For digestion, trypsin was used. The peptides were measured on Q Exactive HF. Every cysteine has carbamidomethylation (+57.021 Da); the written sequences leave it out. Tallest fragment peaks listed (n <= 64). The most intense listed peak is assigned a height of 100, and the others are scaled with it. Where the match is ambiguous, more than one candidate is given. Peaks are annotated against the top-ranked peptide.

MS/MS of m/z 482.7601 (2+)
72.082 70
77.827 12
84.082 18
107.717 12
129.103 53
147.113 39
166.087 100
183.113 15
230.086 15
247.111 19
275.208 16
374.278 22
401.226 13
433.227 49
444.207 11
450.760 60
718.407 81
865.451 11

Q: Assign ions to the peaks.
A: 147.113: y1 +K | 275.208: y2 +K | 374.278: y3 +V | 718.407: y6 +SQE | 865.451: y7 +M(ox) | 433.227: y7^2+ | 247.111: b2 +VM(ox) | 129.103: y1-H2O | 401.226: y7-CH4SO^2+ | 183.113: b2-CH4SO | 450.760: parent-CH4SO^2+ | 444.207: int. SQEV | 72.082: V immonium | 84.082: K-NH3 immonium

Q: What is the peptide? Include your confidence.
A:
1. VM(ox)SQEVKK | 99%

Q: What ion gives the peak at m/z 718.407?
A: mz=718.407; ion=y6; description=the last 6 residues (SQEVKK), charge 1+

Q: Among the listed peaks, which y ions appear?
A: y1, y2, y3, y6 and y7.

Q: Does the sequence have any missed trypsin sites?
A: 1; cleavage was missed after K7.

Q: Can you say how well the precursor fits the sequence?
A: Theoretical m/z = 482.7602, thus error = -0.3 ppm.